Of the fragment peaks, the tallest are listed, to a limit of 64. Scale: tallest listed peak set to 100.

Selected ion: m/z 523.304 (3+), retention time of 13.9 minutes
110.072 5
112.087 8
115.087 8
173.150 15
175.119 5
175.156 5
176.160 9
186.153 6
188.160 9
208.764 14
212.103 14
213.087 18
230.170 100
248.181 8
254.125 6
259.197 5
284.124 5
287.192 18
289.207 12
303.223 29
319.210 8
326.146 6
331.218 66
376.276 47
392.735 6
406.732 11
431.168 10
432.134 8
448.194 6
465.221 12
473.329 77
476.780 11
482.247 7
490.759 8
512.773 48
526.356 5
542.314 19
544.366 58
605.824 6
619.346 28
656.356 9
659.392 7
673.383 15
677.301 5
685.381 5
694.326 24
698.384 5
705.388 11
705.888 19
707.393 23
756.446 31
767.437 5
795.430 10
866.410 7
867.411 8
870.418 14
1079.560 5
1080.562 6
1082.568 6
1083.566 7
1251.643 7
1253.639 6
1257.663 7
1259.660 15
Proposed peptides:
* [TMT6plex]-TPNNRPDAPK[TMT6plex] (prob. 99%)
Formula: C62[13C]8H116N18[15N]2O20
Stretches of unproven order: P2-N3
Annotation: y1 +K[TMT6plex] (376.276); y2 +P (473.329); y3 +A (544.366); y4 +D (659.392); y5 +P (756.446); y9++ (619.346); b1 +[TMT6plex]-T (331.218); b3 +PN (542.314); b4 +N (656.356); b5++ +R (406.732); b7++ +PD (512.773); y3-H2O (526.356); b5-NH3 (795.430); a1 (303.223); int PN (212.103); int PD (213.087); int PDA (284.124); int PNN (326.146); int PNNR (482.247); int PNNRPD (694.326); immonium R-NH3 (112.087); tag ion (230.170)

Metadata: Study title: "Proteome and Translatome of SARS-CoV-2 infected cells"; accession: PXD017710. Sample: Homo sapiens. Recorded for this sample: run type: fraction series; material: cells; fraction: 4. Enzyme used for proteolysis: trypsin. The instrument in this experiment was Q Exactive HF; ions were fragmented by HCD.